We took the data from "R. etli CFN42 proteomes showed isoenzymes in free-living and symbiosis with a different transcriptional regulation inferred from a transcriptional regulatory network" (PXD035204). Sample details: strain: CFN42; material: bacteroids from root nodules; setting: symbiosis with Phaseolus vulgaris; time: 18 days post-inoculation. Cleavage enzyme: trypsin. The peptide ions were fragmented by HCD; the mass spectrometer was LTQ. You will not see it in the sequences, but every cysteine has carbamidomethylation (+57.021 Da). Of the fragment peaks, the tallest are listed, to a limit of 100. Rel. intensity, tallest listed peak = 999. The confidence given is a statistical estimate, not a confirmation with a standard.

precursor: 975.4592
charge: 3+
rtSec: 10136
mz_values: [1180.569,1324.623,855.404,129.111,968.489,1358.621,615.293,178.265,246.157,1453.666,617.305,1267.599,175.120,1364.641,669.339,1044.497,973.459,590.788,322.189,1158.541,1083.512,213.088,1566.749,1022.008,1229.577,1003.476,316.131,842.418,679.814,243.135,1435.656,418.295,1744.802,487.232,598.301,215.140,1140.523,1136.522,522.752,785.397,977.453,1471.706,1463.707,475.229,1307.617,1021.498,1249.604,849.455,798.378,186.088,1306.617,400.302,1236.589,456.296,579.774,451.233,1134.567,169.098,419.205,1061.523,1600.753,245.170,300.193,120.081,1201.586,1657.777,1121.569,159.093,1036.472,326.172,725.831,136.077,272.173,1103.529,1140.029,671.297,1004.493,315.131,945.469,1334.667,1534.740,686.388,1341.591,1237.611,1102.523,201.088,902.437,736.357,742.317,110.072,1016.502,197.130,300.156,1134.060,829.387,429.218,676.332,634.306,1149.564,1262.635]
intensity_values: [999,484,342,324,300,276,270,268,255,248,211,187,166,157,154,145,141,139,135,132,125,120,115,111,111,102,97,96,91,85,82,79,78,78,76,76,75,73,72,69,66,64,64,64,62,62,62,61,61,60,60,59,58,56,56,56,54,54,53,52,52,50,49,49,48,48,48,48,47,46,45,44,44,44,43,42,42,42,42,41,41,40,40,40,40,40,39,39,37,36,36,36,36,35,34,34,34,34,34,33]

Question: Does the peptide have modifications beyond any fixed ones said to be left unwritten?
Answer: Nope.

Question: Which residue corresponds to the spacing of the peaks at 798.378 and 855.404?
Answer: The spacing comes out at 57.026. That corresponds to glycine (G), residue mass 57.021.

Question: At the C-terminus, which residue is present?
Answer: It is arginine (R).

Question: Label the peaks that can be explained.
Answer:
y1 +R	175.120
y2 +F	322.189
y3 +E	451.233
y4 +F	598.301
y5 +A	669.339
y6 +E	798.378
y7 +G	855.404
y8 +L	968.489
y9 +D	1083.512
y10 +P	1180.569
y10^2+	590.788
y11 +S	1267.599
y11^2+	634.306
y12 +G	1324.623
y13 +E	1453.666
y14 +L	1566.749
b3 +DRF	419.205
b5 +PT	617.305
b7 +PA	785.397
b8 +G	842.418
b9 +M	973.459
b9^2+	487.232
b10 +A	1044.497
b10^2+	522.752
b11 +N	1158.541
b11^2+	579.774
b12 +A	1229.577
b12^2+	615.293
b13 +E	1358.621
b13^2+	679.814
b14 +L	1471.706
b14^2+	736.357
b15 +E	1600.753
b16 +G	1657.777
b16^2+	829.387
b17 +S	1744.802
y12-H2O	1306.617
y13-H2O	1435.656
b11-H2O	1140.523
b13-NH3	1341.591
b13-NH3^2+	671.297
a9	945.469
a10	1016.502
a12	1201.586
int PA	169.098
int AN	186.088
int AE	201.088
int PD	213.088
int EL-CO	215.140
int EL	243.135
int LEG	300.156
int NAE	315.131
int PDL	326.172
F immonium	120.081
y12-H2O isotope	1307.617

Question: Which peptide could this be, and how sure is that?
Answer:
- DRFPTPAGMANAELEGSPDLGEAFEFR (almost certain)

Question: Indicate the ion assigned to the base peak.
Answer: The peak at m/z 1180.569 comes from y10, that is, the last 10 residues (PDLGEAFEFR), charge 1+.

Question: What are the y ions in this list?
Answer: y1, y2, y3, y4, y5, y6, y7, y8, y9, y10, y11, y12, y13 and y14.